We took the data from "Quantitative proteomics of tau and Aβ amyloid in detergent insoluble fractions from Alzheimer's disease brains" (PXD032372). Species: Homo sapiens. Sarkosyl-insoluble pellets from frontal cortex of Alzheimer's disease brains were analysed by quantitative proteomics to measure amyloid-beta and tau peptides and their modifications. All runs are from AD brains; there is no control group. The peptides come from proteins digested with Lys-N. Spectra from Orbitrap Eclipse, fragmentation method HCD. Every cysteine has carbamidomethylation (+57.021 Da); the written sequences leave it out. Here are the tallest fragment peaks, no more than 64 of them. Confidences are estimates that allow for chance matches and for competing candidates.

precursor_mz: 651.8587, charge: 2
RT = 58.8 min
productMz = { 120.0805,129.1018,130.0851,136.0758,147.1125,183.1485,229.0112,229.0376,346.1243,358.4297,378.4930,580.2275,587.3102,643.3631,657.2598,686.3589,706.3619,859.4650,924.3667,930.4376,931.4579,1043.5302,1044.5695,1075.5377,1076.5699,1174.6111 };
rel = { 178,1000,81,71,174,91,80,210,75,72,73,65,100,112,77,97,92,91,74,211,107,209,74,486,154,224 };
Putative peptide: KVSEEIEDIIK
Estimated confidence: 0.99
Mods: none; Monoisotopic mass: 1301.7078 Da; Error: -3.8 ppm; Share of listed intensity explained: 62%; Bond coverage: 7 of 10; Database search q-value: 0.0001; From protein: Gamma-glutamylcyclotransferase (GGCT, O75223); Location: 171-181; Species: Homo sapiens; Neutral mass: 1301.703 Da; Order not fixed by the main ion series: S3-E4, E5-I6, E7-D8
Ions assigned: {"129.10": "y1-H2O", "130.09": "y1-NH3", "147.11": "y1", "346.12": "int(SEE)", "686.36": "b6", "859.47": "y7", "930.44": "b8", "1043.53": "b9", "1075.54": "y9", "1174.61": "y10"}